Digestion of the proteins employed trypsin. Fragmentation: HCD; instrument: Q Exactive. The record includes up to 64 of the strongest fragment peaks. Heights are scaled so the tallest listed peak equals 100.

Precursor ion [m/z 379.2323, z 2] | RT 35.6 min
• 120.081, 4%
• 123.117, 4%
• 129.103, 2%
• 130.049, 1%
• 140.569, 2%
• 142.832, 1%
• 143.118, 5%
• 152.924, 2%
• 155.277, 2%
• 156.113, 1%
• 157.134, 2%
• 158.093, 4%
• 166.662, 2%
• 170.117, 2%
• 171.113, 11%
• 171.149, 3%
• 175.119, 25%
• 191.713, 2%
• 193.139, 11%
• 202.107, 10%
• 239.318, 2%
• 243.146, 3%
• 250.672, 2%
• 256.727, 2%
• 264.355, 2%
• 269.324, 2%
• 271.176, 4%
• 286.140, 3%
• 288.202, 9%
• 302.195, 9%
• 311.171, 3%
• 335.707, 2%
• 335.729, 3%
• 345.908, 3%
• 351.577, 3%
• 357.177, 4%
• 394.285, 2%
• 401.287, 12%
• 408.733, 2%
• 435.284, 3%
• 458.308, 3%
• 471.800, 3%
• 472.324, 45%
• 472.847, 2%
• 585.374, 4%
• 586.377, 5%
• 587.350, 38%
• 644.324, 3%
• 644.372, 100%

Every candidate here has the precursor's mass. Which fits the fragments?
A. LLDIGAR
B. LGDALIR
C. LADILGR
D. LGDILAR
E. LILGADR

Select B (LGDALIR). b and y ion matches: 2 for A, 9 for B, 3 for C, 6 for D and 2 for E.

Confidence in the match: very likely
Competing matches: LGDALLR - long shot
Labelled peaks (top candidate): a2 (143.118); y1-NH3 (158.093); b2 (171.113); y1 (175.119); y2-NH3 (271.176); b3 (286.140); y2 (288.202); b4 (357.177); y3 (401.287); y4 (472.324); y5 (587.350); y6 (644.372)